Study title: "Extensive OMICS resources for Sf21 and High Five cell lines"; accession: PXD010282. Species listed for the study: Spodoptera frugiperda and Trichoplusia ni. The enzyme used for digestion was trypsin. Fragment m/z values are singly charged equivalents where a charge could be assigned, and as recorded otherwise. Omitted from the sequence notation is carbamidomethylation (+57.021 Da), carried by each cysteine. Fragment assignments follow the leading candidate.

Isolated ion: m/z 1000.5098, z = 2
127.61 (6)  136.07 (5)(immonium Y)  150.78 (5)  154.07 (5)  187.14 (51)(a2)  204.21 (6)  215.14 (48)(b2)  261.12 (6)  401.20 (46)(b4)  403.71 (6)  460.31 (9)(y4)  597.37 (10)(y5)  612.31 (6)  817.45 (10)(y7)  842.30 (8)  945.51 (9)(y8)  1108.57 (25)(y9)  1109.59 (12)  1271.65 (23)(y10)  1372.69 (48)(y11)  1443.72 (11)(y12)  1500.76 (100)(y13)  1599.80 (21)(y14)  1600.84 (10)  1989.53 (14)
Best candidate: TLADVGATYYQGYHTVLK
Match confidence: 99%
Lower-ranked matches: none found
Chemical formula: C92H138N22O28
Calculated monoisotopic mass: 1999.0051 Da
Precursor error: -0.0 ppm
Share of listed intensity explained: 83%
Backbone bonds with an ion: 11 of 17
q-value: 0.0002
Residues whose order the peaks leave open: T1-L2, A3-D4, G12-Y13, T15-K18